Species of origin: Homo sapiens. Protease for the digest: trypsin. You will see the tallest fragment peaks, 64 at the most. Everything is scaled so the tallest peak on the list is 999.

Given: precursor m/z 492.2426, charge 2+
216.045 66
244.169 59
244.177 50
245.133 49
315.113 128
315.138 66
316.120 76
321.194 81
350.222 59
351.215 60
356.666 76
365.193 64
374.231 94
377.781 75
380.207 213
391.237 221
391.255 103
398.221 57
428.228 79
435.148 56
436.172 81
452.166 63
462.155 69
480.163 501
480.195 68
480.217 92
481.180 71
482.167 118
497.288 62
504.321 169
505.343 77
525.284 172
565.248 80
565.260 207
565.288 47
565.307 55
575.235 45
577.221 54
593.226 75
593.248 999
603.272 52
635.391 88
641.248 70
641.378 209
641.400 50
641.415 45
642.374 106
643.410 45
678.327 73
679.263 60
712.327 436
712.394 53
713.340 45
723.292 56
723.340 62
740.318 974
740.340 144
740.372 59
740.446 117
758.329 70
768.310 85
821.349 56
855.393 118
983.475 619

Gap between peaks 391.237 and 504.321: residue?
The match is leucine or isoleucine (L/I): gap 113.084, residue mass 113.084.

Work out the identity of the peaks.
216.045 → a1
244.169 → y2
315.113 → a2
321.194 → y5^2
350.222 → internal-VHL
391.237 → y3
398.221 → internal-HLF
452.166 → a3
462.155 → b3-H2O
480.163 → b3
497.288 → internal-VHLF
504.321 → y4
575.235 → b4-H2O
593.248 → b4
641.378 → y5
712.327 → a5
740.318 → b5
740.446 → y6
983.475 → prec

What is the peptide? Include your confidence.
Y(ph)VHLFPK
How sure: secure, 99%

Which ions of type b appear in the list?
b3, b4 and b5.

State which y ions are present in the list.
y2, y3, y4, y5 and y6.